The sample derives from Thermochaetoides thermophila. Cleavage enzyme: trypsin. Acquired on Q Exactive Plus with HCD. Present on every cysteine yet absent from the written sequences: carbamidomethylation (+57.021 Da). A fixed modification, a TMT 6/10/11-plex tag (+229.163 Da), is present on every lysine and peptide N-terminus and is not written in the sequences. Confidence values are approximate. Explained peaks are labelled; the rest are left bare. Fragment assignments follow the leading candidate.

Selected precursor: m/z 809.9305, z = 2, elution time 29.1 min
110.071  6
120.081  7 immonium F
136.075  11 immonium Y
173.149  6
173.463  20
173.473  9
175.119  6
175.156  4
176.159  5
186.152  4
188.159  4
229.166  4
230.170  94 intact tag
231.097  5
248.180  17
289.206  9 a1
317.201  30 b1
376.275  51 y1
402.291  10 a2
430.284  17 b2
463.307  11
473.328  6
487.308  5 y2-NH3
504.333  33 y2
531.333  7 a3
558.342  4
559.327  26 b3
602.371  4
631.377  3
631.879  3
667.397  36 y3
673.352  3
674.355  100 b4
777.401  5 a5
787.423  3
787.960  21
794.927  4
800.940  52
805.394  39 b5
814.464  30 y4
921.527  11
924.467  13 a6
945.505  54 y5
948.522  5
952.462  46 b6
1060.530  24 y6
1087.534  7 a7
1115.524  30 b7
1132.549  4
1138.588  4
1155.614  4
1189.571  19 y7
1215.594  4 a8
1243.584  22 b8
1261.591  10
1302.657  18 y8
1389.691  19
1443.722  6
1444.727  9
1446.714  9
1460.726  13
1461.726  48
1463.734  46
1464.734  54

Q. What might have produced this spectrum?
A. SLEDMFYQK [99%]

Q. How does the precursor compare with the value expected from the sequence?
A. The error is -0.9 ppm relative to the theoretical m/z of 809.9312.

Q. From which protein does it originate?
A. V-type proton ATPase subunit (CTHT_0006530, G0RYF7, Chaetomium thermophilum), residues 303 to 311.

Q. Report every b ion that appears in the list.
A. b1, b2, b3, b4, b5, b6, b7 and b8.